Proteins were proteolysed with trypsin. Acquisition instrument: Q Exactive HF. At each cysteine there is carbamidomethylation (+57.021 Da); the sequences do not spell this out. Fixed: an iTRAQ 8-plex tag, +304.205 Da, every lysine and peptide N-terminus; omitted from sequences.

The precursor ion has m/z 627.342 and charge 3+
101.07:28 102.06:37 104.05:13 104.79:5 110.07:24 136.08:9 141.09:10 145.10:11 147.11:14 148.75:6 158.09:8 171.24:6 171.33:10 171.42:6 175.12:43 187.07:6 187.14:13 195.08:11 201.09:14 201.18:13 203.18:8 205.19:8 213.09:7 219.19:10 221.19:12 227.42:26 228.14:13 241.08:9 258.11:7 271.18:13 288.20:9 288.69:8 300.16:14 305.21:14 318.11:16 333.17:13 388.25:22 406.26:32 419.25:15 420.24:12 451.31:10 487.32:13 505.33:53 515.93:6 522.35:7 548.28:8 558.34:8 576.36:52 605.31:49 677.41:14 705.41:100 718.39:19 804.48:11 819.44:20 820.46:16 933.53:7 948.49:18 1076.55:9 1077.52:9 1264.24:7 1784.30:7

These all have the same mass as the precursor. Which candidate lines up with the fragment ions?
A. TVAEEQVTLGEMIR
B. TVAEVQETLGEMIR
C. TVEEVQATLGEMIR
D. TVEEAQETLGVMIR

B, namely TVAEVQETLGEMIR.

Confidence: confident
Identified fragments: immonium Q (101.07), immonium E (102.06), immonium M (104.05), y1-NH3 (158.09), y1 (175.12), internal GE (187.07), internal AE (201.09), internal VQ (228.14), internal QE (258.11), y2-NH3 (271.18), y2 (288.20), internal VAE (300.16), intact tag (305.21), internal GEM (318.11), b1 (406.26), y3 (419.25), b2-H2O (487.32), b2 (505.33), y4 (548.28), b3-H2O (558.34), b3 (576.36), y5 (605.31), b4 (705.41), y6 (718.39), b5 (804.48), y7 (819.44), y8 (948.49), y9 (1076.55)